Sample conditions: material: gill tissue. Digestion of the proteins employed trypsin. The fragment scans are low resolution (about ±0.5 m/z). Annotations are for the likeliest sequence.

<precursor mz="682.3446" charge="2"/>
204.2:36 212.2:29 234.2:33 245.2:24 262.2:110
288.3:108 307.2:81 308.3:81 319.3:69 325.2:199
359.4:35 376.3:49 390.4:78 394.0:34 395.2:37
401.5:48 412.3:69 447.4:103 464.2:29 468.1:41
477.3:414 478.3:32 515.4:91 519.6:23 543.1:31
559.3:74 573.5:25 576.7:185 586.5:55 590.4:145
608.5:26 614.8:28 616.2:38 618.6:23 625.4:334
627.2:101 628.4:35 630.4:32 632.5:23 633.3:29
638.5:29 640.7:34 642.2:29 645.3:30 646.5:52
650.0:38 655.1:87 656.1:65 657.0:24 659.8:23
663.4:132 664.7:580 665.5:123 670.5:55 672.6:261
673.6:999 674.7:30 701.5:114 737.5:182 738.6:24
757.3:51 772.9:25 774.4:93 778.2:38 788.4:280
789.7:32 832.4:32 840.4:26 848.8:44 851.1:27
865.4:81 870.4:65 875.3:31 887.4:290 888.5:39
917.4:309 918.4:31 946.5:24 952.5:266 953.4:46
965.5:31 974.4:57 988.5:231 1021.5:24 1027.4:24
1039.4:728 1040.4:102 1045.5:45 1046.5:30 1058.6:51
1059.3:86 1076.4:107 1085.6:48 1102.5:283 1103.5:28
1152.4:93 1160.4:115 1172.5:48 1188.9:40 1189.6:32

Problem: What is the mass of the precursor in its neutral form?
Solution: 1362.675 Da; that is (m/z − 1.00728) times 2.

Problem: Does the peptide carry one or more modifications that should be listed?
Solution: None to report.

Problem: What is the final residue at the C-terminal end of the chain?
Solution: That is lysine (K).

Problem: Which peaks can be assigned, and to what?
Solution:
y2 +GK: 204.2
y3 +D: 319.3
y4 +A: 390.4
y5 +S: 477.3
y6 +I: 590.4
y7 +F: 737.5
y8 +Q: 865.4
y9 +S: 952.5
y10 +S: 1039.4
y11 +I: 1152.4
y12^2 +P: 625.4
b2 +NP: 212.2
b3 +I: 325.2
b4 +S: 412.3
b6 +SQ: 627.2
b7 +F: 774.4
b8 +I: 887.4
b9 +S: 974.4
b10 +A: 1045.5
b11 +D: 1160.4
y10-H2O: 1021.5
b3-H2O: 307.2
b4-NH3: 395.2
b7-NH3: 757.3
b8-NH3: 870.4
precursor-H2O^2: 673.6
y5 isotope: 478.3
b6 isotope: 628.4
y7 isotope: 738.6
b8 isotope: 888.5
y9 isotope: 953.4
y10 isotope: 1040.4
b10 isotope: 1046.5

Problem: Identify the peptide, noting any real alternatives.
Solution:
1. NPISSQFISADGK	very high, 99%

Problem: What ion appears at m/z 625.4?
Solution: The peak at m/z 625.4 belongs to y12^2, i.e. the last 12 residues (PISSQFISADGK), charge 2+.

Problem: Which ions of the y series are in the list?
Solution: y2, y3, y4, y5, y6, y7, y8, y9, y10, y11 and y12.